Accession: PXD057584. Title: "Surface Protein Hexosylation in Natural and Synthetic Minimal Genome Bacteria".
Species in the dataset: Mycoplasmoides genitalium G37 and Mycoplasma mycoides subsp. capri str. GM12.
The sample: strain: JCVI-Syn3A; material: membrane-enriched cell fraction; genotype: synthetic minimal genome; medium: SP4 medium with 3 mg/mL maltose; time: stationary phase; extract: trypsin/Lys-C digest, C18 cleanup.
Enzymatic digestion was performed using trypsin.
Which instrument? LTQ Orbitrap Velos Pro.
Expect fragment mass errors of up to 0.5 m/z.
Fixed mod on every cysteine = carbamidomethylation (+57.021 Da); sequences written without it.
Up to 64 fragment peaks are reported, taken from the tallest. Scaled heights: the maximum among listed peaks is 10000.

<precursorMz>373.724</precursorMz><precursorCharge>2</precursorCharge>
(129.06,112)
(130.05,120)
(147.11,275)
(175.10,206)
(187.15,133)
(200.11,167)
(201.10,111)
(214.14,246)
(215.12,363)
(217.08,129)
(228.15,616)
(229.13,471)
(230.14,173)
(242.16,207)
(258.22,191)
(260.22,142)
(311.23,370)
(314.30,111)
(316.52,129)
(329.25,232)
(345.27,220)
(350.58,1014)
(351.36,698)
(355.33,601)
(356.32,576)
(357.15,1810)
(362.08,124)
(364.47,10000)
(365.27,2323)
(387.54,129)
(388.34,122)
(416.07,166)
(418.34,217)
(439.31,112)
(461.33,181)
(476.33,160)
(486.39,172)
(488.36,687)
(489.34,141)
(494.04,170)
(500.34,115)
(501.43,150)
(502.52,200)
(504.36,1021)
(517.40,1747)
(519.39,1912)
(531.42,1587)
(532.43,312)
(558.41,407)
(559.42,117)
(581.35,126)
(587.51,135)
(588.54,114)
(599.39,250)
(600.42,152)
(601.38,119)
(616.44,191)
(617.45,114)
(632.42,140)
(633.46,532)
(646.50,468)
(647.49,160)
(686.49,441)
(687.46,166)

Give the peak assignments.
147.11	y1 +K
418.34	y4 +SAL
519.39	y5 +T
633.46	y6 +N
228.15	b2 +LN
329.25	b3 +T
242.16	y2-H2O
311.23	b3-H2O
364.47	precursor-H2O^2+

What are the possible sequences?
LNTSALK
Match probability: 99%
Runners-up: none